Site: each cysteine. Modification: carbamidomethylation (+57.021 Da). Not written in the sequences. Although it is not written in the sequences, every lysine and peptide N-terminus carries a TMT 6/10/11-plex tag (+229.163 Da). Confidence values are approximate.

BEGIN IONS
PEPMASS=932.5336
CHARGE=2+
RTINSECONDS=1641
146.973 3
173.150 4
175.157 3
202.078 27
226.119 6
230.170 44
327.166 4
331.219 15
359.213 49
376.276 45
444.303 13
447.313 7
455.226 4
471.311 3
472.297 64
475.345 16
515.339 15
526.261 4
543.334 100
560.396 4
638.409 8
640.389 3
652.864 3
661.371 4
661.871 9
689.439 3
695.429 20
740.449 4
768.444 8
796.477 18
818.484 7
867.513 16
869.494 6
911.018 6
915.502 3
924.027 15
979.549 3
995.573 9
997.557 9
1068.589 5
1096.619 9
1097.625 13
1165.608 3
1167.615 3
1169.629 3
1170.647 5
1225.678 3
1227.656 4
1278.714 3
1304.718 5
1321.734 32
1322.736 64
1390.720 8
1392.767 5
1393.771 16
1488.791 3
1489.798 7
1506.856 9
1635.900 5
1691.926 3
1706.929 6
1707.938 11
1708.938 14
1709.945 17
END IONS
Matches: {"ELAPQTQATGYVK": 0.99}
Mods: only the fixed ones
Calculated mass: 1863.0508 Da
Precursor mass error: +1.0 ppm
Matched intensity: 66%
Bonds covered: 12 of 12
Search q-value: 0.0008
Source protein: Alpha-2-macroglobulin domain-containing protein (EU348_02905, A0A411DIF3)
Protein positions: 1780-1792
Stretches of unproven order: none
Explained peaks: b3 = 543.334, b2 = 472.297, b1 = 359.213, y1 = 376.276, tag ion = 230.170, y10 = 1321.734, y4 = 695.429, y5 = 796.477, y6 = 867.513, y2 = 475.345, a3 = 515.339, precursor-NH3++ = 924.027, a1 = 331.219, a2 = 444.303, y8 = 1096.619, b7 = 997.557, y7 = 995.573, y3 = 638.409, b5 = 768.444, b6 = 869.494, internal PQ = 226.119, y11 = 1392.767, b8 = 1068.589, a5 = 740.449, internal PQTQA = 526.261, internal PQT = 327.166, y10++ = 661.371, internal PQTQ = 455.226, b4 = 640.389, b12 = 1488.791, b7-H2O = 979.549, b9 = 1169.629

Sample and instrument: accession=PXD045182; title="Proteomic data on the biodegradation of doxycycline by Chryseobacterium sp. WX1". This sample is of Chryseobacterium sp. P567 origin. Experimental condition: strain: WX1; material: cells; time: 24 h; medium: doxycycline degradation medium. Proteins were cut into peptides with trypsin. Fragmentation by HCD; spectra measured on Orbitrap Exploris 480.